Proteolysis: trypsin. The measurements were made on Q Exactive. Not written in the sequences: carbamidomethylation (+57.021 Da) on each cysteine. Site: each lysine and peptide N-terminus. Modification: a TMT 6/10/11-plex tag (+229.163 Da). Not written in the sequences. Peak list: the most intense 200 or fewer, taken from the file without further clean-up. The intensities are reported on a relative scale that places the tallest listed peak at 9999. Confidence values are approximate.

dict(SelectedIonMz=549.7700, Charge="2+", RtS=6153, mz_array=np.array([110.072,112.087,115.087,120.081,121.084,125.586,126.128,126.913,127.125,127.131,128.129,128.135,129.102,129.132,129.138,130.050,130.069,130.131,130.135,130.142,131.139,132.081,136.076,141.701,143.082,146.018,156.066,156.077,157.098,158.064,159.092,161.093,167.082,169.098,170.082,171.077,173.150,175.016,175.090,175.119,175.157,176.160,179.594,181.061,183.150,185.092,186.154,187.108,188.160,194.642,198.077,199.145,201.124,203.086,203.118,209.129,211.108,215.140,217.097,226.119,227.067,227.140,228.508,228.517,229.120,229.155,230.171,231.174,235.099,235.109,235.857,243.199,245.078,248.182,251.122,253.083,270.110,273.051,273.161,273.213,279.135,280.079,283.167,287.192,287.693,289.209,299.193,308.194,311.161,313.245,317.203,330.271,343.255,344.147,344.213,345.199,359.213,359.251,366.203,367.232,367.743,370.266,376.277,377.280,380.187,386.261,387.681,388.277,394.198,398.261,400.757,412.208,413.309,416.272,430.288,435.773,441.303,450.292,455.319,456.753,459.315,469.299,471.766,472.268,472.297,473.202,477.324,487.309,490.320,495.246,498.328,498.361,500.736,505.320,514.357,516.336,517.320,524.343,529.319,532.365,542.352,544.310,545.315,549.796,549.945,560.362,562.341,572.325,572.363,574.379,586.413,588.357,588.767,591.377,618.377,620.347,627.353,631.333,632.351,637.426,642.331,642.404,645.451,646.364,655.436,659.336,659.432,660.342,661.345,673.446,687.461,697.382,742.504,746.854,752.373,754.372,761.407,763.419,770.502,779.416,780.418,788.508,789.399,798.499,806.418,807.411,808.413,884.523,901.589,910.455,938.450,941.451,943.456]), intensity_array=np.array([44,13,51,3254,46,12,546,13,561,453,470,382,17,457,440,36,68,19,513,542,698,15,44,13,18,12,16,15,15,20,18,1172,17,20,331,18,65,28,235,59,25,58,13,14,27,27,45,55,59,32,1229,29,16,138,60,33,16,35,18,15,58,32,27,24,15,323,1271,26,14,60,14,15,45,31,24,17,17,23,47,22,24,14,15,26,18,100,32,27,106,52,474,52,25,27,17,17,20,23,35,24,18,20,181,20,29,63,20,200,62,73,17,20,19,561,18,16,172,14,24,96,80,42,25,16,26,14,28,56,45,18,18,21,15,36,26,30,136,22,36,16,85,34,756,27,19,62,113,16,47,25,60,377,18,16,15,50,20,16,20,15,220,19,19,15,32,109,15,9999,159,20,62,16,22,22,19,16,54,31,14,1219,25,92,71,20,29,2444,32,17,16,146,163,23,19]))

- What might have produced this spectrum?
  SVEDFMAA
Probability correct: 0.99

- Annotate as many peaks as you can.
  120.081: F immonium
121.084: F immonium isotope
126.128: reporter ion
127.125: reporter ion
127.131: reporter ion
128.129: reporter ion
128.135: reporter ion
129.132: reporter ion
129.138: reporter ion
130.131: reporter ion
130.135: reporter ion
130.142: reporter ion
131.139: reporter ion
143.082: y2-H2O
161.093: y2
175.090: internal MA-CO
201.124: internal VE-CO
203.086: internal MA
211.108: internal VE-H2O
227.067: internal ED-H2O
229.120: internal VE
230.171: tag ion
231.174: tag ion isotope
245.078: internal ED
289.209: a1
317.203: b1
344.147: internal VED
388.277: a2
398.261: b2-H2O
416.272: b2
517.320: a3
545.315: b3
632.351: a4
642.331: b4-H2O
660.342: b4
661.345: b4 isotope
779.416: a5
780.418: a5 isotope
789.399: b5-H2O
807.411: b5
808.413: b5 isotope
910.455: a6
938.450: b6

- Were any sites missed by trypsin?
  No, none.

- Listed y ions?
  y2.

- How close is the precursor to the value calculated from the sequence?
  Error in ppm: -1.0 (calculated m/z 549.7706).